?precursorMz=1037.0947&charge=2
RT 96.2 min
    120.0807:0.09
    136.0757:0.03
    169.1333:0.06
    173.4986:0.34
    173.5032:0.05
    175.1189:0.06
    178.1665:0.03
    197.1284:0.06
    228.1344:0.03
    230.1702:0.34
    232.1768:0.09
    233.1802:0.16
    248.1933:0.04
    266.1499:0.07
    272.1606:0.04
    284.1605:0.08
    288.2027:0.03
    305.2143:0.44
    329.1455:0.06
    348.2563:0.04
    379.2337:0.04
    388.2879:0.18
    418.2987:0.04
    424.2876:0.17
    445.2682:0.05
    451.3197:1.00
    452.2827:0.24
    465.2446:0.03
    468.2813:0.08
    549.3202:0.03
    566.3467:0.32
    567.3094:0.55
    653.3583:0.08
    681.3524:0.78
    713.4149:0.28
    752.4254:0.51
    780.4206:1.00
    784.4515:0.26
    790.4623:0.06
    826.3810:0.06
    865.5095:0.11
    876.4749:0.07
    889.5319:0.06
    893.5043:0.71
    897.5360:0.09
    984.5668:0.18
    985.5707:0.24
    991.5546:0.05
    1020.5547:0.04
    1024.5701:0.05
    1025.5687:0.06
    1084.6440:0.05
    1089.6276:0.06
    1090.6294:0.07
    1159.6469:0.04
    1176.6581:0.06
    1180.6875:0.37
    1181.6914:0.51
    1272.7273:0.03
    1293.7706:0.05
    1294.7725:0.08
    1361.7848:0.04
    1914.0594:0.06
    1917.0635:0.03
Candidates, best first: {"[+304.2071]-FDNVLPVSLAFDK[+304.2071]": 0.99}
Molecular formula: C85[13C]14H155N17[15N]4O26
Precursor mass error: -2.6 ppm
Matched intensity: 78%
Backbone bonds with an ion: 11 of 12
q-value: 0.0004
From protein: Ubiquitin-like modifier-activating enzyme ATG7 (Atg7, Q641Y5)
Position in protein: 628-640
Protein's organism: Rattus norvegicus
Stretches of unproven order: P6-V7
Peak labels:
451.32 y1 +K[+304.2071]
566.35 y2 +D
713.41 y3 +F
784.45 y4 +A
897.54 y5 +L
984.57 y6 +S
1180.69 y8 +PV
1293.77 y9 +L
452.28 b1 +[+304.2071]-F
567.31 b2 +D
681.35 b3 +N
780.42 b4 +V
893.50 b5 +L
1089.63 b7 +PV
1176.66 b8 +S
549.32 y2-NH3
876.47 b5-NH3
424.29 a1
653.36 a3
752.43 a4
865.51 a5
169.13 internal-PV-CO
197.13 internal-PV
266.15 internal-PVS-H2O
272.16 internal-SLA
284.16 internal-PVS
329.15 internal-DNV
468.28 internal-PVSLA
120.08 immonium F
305.21 tag ion
1090.63 b7 isotope
1181.69 y8 isotope
1294.77 y9 isotope

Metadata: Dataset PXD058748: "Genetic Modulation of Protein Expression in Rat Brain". Organism(s): Rattus norvegicus. Recorded for this sample: material: whole brain. Digestion protease: trypsin. Instrument = Orbitrap Fusion; fragmentation = HCD.